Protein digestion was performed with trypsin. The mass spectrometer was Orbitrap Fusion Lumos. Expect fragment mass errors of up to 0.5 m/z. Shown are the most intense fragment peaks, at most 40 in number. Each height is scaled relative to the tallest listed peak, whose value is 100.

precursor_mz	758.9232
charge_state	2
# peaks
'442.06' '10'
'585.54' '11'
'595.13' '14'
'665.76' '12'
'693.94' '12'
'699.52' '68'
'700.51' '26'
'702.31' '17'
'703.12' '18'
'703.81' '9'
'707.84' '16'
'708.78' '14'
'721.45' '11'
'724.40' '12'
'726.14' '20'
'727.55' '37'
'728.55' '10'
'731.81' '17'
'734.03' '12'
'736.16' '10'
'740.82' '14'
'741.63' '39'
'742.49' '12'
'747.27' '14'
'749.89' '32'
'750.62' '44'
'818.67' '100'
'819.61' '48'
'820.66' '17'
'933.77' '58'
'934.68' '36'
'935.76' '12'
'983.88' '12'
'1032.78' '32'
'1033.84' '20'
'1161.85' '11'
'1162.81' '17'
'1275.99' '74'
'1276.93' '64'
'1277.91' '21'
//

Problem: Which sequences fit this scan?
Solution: IKNEVDPSVIAGFK
Estimated probability: 99%
Alternative assignments: none found

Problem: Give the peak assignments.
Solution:
818.67,y8
933.77,y9
1032.78,y10
1161.85,y11
1275.99,y12
699.52,b6
749.89,precursor-18^2+
700.51,b6 isotope
819.61,y8 isotope
934.68,y9 isotope
1033.84,y10 isotope
1276.93,y12 isotope

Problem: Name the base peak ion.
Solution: m/z 818.67 = y8; the last 8 residues (PSVIAGFK), charge 1+.

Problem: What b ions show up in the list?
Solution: b6.

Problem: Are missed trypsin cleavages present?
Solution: Number missed: 1, directly after K2.

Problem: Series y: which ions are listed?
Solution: y8, y9, y10, y11 and y12.